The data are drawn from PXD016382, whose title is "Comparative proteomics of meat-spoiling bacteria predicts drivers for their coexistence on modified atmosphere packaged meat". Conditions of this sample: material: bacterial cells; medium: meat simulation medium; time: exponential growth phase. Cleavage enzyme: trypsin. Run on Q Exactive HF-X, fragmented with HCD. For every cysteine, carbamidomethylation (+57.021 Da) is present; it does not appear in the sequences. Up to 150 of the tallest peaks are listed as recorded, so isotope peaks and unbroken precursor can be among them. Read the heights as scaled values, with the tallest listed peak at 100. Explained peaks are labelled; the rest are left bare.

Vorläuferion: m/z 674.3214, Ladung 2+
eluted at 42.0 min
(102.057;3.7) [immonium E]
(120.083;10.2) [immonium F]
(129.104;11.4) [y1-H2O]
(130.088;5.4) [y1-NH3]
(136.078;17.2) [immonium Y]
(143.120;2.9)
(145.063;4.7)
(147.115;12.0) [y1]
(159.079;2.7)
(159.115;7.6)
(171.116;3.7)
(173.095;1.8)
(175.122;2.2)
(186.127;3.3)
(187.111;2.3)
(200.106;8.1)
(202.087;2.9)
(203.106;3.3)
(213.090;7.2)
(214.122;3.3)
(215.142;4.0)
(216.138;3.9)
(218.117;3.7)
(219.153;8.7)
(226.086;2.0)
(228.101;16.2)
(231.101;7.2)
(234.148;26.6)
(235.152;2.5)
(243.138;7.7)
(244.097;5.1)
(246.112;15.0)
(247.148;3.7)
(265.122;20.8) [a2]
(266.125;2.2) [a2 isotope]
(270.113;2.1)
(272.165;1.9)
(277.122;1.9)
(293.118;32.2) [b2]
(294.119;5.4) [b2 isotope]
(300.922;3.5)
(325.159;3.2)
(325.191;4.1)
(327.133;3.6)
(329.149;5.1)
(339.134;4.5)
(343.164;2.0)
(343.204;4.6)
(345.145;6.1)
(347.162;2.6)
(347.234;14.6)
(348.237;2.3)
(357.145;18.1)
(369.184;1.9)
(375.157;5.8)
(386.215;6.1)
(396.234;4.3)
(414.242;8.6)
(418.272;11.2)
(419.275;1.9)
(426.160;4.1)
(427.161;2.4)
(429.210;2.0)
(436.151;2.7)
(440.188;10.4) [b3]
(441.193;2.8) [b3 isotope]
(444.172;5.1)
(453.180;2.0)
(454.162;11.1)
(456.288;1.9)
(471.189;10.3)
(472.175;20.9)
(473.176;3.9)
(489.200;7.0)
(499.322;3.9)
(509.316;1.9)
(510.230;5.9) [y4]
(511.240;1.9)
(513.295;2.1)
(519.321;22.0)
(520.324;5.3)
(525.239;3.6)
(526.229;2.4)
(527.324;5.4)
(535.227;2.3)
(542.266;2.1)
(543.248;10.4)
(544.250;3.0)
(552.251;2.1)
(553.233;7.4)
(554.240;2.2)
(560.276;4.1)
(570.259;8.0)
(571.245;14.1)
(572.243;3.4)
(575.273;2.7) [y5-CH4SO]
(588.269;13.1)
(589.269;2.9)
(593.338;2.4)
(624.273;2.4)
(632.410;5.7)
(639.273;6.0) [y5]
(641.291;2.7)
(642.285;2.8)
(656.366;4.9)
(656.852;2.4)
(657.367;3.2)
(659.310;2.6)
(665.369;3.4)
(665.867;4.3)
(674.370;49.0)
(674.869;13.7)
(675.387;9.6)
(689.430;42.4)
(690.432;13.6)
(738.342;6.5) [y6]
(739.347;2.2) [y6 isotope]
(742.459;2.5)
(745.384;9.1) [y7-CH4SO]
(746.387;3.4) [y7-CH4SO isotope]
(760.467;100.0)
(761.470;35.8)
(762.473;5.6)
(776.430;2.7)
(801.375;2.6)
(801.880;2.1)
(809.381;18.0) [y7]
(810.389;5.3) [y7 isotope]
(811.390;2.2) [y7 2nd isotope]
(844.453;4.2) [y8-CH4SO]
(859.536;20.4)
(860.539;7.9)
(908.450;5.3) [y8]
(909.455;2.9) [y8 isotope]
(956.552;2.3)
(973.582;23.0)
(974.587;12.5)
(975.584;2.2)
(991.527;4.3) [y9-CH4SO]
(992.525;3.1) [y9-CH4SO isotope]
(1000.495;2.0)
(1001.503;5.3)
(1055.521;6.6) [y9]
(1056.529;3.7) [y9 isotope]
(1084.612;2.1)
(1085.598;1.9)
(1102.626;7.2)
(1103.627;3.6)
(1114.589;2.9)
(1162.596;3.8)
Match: YEFVAVESM[Oxidation]EK [0.99]
Elemental formula: C60H90N12O21S
Calculated monoisotopic mass: 1346.6064 Da
Error: +16.2 ppm
Bond coverage: 7 of 10
From protein: Peptidase T (pepT, A0A2R8A0R2)
Taxon: Carnobacterium divergens